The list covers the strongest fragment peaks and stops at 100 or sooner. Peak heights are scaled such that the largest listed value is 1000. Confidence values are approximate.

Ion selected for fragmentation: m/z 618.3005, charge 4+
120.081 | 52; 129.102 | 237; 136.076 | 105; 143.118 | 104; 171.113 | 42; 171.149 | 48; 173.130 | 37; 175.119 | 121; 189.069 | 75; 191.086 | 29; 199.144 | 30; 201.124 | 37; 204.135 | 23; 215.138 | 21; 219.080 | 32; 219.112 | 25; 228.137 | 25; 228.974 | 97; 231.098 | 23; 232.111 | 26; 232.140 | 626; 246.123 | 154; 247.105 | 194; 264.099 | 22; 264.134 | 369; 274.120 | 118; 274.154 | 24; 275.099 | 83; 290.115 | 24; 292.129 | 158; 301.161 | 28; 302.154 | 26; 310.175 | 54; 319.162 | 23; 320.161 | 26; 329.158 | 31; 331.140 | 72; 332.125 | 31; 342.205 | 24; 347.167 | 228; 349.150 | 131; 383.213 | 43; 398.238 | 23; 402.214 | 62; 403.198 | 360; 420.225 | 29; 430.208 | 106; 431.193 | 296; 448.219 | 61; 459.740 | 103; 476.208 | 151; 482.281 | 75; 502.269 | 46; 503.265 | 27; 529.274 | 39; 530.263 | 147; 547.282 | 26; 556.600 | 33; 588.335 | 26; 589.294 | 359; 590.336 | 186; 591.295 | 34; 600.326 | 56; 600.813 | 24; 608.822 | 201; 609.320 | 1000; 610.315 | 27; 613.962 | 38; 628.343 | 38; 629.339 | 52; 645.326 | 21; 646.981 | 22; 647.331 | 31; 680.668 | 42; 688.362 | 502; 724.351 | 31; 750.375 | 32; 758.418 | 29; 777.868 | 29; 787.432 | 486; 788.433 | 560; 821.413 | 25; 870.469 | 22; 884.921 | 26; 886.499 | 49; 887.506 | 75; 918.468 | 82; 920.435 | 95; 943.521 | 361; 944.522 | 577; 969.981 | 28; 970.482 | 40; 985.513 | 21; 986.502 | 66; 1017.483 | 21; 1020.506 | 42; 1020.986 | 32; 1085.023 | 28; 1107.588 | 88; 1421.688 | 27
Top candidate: MGIETVAVDRYDMAPAMHVAHR
Certainty: highly likely, 90%
Chemical formula: C105H168N32O31S3
Calculated monoisotopic mass: 2469.1715 Da
Intensity explained: 17%
Cleavages seen: 14 of 21
Measured neutral mass: 2469.173 Da
Residues whose order the peaks leave open: M1-G2, V8-D9, R10-A14, A20-H21
Ions assigned: 136.076 (imm Y), 175.119 (y1), 189.069 (b2), 274.154 (a3), 302.154 (b3), 310.175 (y5(2+)), 383.213 (y3), 403.198 (a4), 431.193 (b4), 459.740 (y8(2+)), 482.281 (y4), 613.962 (y16(3+)), 646.981 (y17(3+)), 680.668 (y18(3+)), 750.375 (y6), 777.868 (y13(2+)), 821.413 (y7), 884.921 (y15(2+)), 918.468 (y8), 920.435 (y16(2+)), 969.981 (y17(2+)), 970.482 (y17(2+) M+1), 1020.506 (y18(2+)), 1085.023 (y19(2+))

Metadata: The sample: organism: Metallosphaera javensis and Candidatus Micrarchaeota ARM-1; material: whole cells; treatment: co-culture with symbiont ARM-1. Digestion enzyme: trypsin. The instrument was Orbitrap Exploris 480, and the fragmentation method was HCD.